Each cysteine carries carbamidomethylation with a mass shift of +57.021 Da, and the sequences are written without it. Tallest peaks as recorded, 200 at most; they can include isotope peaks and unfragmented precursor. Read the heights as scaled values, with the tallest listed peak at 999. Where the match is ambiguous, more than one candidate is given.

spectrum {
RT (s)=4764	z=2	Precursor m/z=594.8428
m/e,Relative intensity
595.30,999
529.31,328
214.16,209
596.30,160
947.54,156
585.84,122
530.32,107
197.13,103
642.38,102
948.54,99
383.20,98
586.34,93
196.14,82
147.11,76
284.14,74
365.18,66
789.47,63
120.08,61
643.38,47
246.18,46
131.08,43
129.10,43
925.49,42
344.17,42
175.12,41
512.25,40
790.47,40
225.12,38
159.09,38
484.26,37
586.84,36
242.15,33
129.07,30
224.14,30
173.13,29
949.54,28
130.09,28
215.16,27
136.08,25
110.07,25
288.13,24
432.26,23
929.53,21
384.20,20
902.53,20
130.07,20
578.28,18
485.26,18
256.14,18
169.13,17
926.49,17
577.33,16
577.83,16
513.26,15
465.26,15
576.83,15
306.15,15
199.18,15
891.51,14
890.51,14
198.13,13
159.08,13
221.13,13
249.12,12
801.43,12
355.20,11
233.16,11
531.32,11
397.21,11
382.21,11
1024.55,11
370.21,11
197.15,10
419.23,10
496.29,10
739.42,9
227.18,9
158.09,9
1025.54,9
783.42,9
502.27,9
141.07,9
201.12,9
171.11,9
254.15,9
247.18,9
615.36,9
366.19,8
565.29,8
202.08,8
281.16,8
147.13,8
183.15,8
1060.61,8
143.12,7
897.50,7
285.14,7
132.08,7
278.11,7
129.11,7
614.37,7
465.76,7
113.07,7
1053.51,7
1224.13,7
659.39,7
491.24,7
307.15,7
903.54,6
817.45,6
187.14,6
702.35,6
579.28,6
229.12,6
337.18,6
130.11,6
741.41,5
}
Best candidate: QIGTFIPWVK
Conf.: 99%
Alternative assignments: none close
Elemental formula: C59H89N13O13 | Monoisotopic mass: 1187.6703 Da | From protein: Alpha-1-syntrophin (Snta1, Q61234) | Observed mass: 1187.671 Da | Peptide ends: one end was not made by the enzyme | Residues whose order the peaks leave open: F5-I6
Ion assignments: 147.11 [y1+]; 246.18 [y2+]; 432.26 [y3+]; 529.31 [y4+]; 789.47 [y6+]; 890.51 [y7+]; 947.54 [y8+]; 1060.61 [y9+]; 242.15 [b2+]; 129.10 [y1-H2O+]; 130.09 [y1-NH3+]; 929.53 [y8-H2O+]; 465.26 [y8-H2O++]; 224.14 [b2-H2O+]; 225.12 [b2-NH3+]; 281.16 [b3-H2O+]; 382.21 [b4-H2O+]; 739.42 [b7-H2O+]; 925.49 [b8-H2O+]; 214.16 [a2+]; 585.84 [p-H2O++]; 131.08 [int. GT-CO]; 141.07 [int. GT-H2O]; 143.12 [int. IG-CO]; 159.08 [int. GT]; 171.11 [int. IG]; 221.13 [int. TF-CO]; 249.12 [int. TF]; 256.14 [int. PW-CO]; 284.14 [int. PW]; 288.13 [int. GTF-H2O]; 306.15 [int. GTF]; 419.23 [int. IGTF]; 496.29 [int. IPWV]; 120.08 [immonium F]; 159.09 [immonium W]; 132.08 [int. GT-CO 13C]; 215.16 [a2+ 13C]; 247.18 [y2+ 13C]; 285.14 [int. PW 13C]; 465.76 [y8-H2O++ 13C]; 586.34 [p-H2O++ 13C]; 586.84 [p-H2O++ 13C2]; 790.47 [y6+ 13C]; 891.51 [y7+ 13C]; 926.49 [b8-H2O+ 13C]; 948.54 [y8+ 13C]; 949.54 [y8+ 13C2]

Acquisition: This sample is of Mus musculus origin. Experimental condition: material: primary myoblasts; genotype: floxed control (Tnf flox); time: 2 days differentiation; extract: nuclear protein fraction. Protease: trypsin. Which instrument and fragmentation? Orbitrap Exploris 480 and HCD.